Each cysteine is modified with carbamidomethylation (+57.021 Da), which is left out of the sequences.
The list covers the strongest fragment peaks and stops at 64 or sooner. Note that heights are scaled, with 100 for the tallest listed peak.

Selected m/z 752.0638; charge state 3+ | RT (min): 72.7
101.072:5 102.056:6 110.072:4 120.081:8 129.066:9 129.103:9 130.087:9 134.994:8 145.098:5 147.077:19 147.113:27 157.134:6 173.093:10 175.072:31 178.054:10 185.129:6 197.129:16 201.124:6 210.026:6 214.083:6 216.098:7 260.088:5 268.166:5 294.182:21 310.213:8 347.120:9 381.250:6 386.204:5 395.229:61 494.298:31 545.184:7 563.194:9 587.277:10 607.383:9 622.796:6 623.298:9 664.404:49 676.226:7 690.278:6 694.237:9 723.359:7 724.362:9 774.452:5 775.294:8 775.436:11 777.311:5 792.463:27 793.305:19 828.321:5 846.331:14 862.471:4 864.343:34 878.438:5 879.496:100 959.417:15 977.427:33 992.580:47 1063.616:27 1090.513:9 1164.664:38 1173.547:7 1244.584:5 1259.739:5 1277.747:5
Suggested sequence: SSGDSEMVALLTALSQGLVTFK
Posterior probability: 99%
Chemical formula: C98H164N24O34S; Mass error: +5.9 ppm; Observed mass: 2253.170 Da; Residues the ladder does not order: G3-D4, S5-E6
Fragment annotation: 879.496 is y8+ | 395.229 is y3+ | 664.404 is y6+ | 992.580 is y9+ | 1164.664 is y11+ | 864.343 is b9+ | 977.427 is b10+ | 494.298 is y4+ | 175.072 is b2+ | 1063.616 is y10+ | 792.463 is y7+ | 147.113 is y1+ | 294.182 is y2+ | 793.305 is b8+ | 147.077 is a2+ | 959.417 is b10-H2O+ | 846.331 is b9-H2O+ | 775.436 is y7-NH3+ | 173.093 is int TA | 1090.513 is b11+ | 130.087 is y1-NH3+ | 607.383 is y5+ | 129.103 is y1-H2O+ | 694.237 is b7+ | 563.194 is b6+ | 347.120 is b4+ | 775.294 is b8-H2O+ | 120.081 is imm(F) | 676.226 is b7-H2O+ | 545.184 is b6-H2O+ | 1173.547 is b12-H2O+ | 216.098 is int SQ | 185.129 is int AL | 201.124 is int LS | 102.056 is imm(E) | 157.134 is int AL-CO | 214.083 is b3-H2O+ | 101.072 is imm(Q) | 145.098 is int TA-CO | 1277.747 is y12+ | 1244.584 is b13-H2O+ | 774.452 is y7-H2O+ | 1259.739 is y12-H2O+ | 386.204 is int LSQG | 260.088 is int SGD | 862.471 is y8-NH3+

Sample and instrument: The origin of the sample is Homo sapiens. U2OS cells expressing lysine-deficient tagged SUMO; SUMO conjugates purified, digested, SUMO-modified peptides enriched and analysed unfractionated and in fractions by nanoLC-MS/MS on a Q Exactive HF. The sample: strain: U2OS; material: cells; method: Q Exactive HF; fraction: F3. Protease: trypsin. Ion dissociation was performed by HCD.